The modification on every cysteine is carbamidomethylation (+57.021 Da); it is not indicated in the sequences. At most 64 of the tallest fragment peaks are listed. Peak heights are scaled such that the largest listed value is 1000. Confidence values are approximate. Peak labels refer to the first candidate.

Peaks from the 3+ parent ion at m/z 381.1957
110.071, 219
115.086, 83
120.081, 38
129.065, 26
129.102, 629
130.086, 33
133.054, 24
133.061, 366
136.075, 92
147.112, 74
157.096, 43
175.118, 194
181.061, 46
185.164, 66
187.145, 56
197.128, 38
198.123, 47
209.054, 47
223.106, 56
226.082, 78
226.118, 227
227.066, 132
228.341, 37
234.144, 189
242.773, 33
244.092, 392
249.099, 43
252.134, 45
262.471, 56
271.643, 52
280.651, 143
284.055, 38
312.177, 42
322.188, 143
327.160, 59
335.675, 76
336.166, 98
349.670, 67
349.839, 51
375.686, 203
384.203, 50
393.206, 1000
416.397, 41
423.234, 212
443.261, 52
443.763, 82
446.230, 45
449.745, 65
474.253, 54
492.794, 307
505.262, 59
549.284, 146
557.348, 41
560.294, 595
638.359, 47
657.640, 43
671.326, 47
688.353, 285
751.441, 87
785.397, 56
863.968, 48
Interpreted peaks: 393.206 is y6++ | 560.294 is y4 | 244.092 is b2 | 688.353 is y5 | 226.118 is internal PQ | 110.071 is immonium H | 423.234 is y3 | 175.118 is y1 | 280.651 is y4++ | 322.188 is y2 | 227.066 is b2-NH3 | 336.166 is y5-NH3++ | 226.082 is b2-H2O | 335.675 is y5-H2O++ | 449.745 is y7++ | 505.262 is y8-NH3++ | 262.471 is y6+++ | 785.397 is y6 | 271.643 is y4-H2O++ | 384.203 is y6-H2O++ | 198.123 is internal PQ-CO | 671.326 is y5-NH3 | 120.081 is immonium F
Interpretation: DQLPQHTFR (99%)
Modified residues: none
Monoisotopic mass: 1140.5676 Da
Precursor error: -2.0 ppm
Share of listed intensity explained: 55%
Backbone bonds with an ion: 7 of 8
Organism: Homo sapiens
Neutral mass: 1140.565 Da
Order not shown by the fragments: D1-Q2

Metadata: Species of origin: Homo sapiens. Peptides were fragmented with HCD.